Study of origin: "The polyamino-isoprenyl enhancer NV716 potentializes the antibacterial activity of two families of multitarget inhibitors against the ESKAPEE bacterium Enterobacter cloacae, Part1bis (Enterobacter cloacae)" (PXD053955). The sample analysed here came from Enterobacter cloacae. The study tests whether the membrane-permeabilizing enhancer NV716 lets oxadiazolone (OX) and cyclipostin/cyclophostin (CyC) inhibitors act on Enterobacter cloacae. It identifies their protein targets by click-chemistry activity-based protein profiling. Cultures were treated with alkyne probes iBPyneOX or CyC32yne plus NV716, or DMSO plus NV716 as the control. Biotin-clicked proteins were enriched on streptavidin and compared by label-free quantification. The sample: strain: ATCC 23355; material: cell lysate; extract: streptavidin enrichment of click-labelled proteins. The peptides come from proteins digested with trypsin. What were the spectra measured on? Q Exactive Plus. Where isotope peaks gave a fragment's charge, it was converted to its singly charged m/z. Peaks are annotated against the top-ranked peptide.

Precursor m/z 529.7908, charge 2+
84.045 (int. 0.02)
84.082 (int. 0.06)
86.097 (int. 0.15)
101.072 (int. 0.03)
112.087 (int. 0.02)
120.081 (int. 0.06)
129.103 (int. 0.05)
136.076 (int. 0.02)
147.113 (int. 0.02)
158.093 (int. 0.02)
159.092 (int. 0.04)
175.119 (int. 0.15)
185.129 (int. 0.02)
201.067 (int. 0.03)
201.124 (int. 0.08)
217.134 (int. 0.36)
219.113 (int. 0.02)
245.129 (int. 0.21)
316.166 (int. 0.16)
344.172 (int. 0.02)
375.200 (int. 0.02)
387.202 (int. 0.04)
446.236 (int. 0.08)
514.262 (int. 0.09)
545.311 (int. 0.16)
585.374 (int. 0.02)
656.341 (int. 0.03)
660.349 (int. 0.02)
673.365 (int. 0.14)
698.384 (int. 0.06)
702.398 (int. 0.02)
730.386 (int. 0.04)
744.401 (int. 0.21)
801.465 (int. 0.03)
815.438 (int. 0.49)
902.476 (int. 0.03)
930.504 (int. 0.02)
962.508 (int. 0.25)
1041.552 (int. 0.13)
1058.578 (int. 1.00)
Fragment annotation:
- 84.045: E-H2O immonium
- 86.097: L/I immonium
- 112.087: R-NH3 immonium
- 158.093: y1-NH3
- 159.092: W immonium
- 175.119: y1
- 344.172: y2-NH3
- 514.262: b4
- 660.349: y5
- 698.384: b6
- 902.476: y7
- 1058.578: precursor
Assignment: RLEDAIWR
Match confidence: confident
PTMs: none; Chemical formula: C47H75N15O13; Monoisotopic mass: 1057.5669 Da; Precursor mass error: +0.2 ppm; Matched intensity: 37%; Bond coverage: 5 of 7; From protein: Glycerol-3-phosphate dehydrogenase (glpD, A0A7H8UC16); Location: 462-469; Species: Enterobacter cloacae; Measured neutral mass: 1057.567 Da